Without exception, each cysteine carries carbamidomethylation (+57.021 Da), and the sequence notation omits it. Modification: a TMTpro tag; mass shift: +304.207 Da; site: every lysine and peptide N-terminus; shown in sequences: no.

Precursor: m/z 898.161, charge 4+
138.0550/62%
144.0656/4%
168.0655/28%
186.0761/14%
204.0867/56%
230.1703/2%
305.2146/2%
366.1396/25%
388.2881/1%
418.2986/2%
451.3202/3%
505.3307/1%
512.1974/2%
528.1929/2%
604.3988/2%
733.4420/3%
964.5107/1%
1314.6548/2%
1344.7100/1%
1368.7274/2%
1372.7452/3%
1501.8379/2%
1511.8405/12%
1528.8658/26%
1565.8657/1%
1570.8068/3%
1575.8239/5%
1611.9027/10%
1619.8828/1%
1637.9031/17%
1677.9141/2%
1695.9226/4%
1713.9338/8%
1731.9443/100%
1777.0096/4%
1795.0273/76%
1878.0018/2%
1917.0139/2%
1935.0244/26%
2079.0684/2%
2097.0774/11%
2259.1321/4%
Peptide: LSVECANK carrying about 2061 Da of N-glycan of unsettled composition
Certainty: 90%
Labelled peaks: y_1 at 451.3202, b_1 at 418.2986, b_2 at 505.3307, b_3 at 604.3988, b_4 at 733.4420, b_6 at 964.5107, HexNAc fragment oxonium at 138.0550, HexNAc fragment oxonium at 144.0656, HexNAc-2H2O oxonium at 168.0655, HexNAc-H2O oxonium at 186.0761, HexNAc oxonium at 204.0867, HexHexNAc oxonium at 366.1396, HexHexNAcFuc oxonium at 512.1974, Hex2HexNAc oxonium at 528.1929, Y0 at 1528.8658, Y1 at 1731.9443, Y1+Fuc at 1878.0018, Y2 at 1935.0244, Y3 at 2097.0774, Y4 at 2259.1321, cleaved tag at 305.2146

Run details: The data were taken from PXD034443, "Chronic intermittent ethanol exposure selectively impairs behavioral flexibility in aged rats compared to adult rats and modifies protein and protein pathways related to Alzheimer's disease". Organism: Rattus norvegicus. Recorded for this sample: material: hippocampus; time: young adult (8 weeks old at start); tmt mix: ethanol gavage and water gavage rats; fraction: 3. The sample was digested using trypsin. The instrument was Q Exactive HF.